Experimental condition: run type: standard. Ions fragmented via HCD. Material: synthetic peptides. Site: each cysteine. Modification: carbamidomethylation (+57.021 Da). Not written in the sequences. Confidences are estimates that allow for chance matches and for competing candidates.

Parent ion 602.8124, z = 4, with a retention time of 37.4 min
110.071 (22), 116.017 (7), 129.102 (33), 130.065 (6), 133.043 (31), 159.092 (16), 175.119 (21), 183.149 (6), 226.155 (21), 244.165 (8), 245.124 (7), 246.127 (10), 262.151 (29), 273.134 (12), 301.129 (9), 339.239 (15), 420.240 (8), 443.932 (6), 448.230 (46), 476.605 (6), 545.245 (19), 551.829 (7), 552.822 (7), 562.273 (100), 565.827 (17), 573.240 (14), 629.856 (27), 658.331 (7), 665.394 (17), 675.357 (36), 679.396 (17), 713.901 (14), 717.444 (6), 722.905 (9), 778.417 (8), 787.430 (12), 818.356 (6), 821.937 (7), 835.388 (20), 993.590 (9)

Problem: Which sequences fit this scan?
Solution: PKLLQHYLHAGVSECLNWSR, 99%

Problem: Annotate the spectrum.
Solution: 110.071 -> imm(H); 133.043 -> imm(C(cam)); 159.092 -> imm(W); 175.119 -> y1; 226.155 -> b2; 245.124 -> y2-17; 262.151 -> y2; 273.134 -> HY-28 internal; 301.129 -> HY internal; 339.239 -> b3; 420.240 -> b11^3; 448.230 -> y3; 545.245 -> y4-17; 562.273 -> y4; 565.827 -> b9^2; 629.856 -> b11^2; 658.331 -> y5-17; 675.357 -> y5; 679.396 -> b12^2; 713.901 -> b13-18^2; 717.444 -> b6; 722.905 -> b13^2; 778.417 -> b14-18^2; 787.430 -> b14^2; 818.356 -> y6-17; 835.388 -> y6; 993.590 -> b8